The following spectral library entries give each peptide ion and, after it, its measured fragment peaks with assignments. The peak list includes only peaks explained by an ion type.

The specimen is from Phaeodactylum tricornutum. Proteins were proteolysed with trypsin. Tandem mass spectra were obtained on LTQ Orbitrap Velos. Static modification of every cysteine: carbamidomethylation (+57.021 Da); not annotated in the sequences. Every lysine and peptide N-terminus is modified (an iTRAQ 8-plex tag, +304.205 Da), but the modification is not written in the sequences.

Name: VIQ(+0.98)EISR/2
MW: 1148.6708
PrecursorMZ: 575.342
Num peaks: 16
158.091 28 y1-NH3
175.118 100 y1
215.137 14 int IQ(+0.98)-CO
243.133 22 int IQ(+0.98)
245.123 43 y2-NH3
259.092 38 int Q(+0.98)E
262.150 18 y2
372.176 30 int IQ(+0.98)E
375.232 43 y3
404.277 72 b1
504.275 42 y4
517.359 17 b2
633.317 38 y5
646.404 26 b3
746.404 53 y6
775.443 14 b4
Est. probability: 99%

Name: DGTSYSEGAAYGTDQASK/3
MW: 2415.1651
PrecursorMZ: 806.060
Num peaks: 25
102.055 10 imm E
136.076 100 imm Y
274.104 20 int SEG
420.236 25 b1
451.315 34 y1
538.346 87 y2
578.305 23 b3
609.384 60 y3
647.329 11 b4-H2O
665.335 24 b4
720.417 19 y4-NH3
737.443 29 y4
810.382 11 b5-H2O
828.399 47 b5
852.469 29 y5
897.424 18 b6-H2O
915.433 22 b6
953.515 19 y6
992.525 13 y7-H2O
1010.537 63 y7
1044.477 20 b7
1101.499 44 b8
1172.531 54 b9
1243.569 81 b10
1406.627 18 b11
Est. probability: 99%

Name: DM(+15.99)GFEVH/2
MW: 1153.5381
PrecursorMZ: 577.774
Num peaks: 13
102.055 6 imm E
110.071 51 imm H
156.077 100 y1
237.135 4 y2-H2O
255.145 14 y2
392.244 4 a1
420.238 22 b1
560.295 13 b3-CH4SO
624.295 11 b3
707.365 12 b4-CH4SO
771.362 6 b4
836.407 20 b5-CH4SO
900.405 6 b5
Est. probability: 99%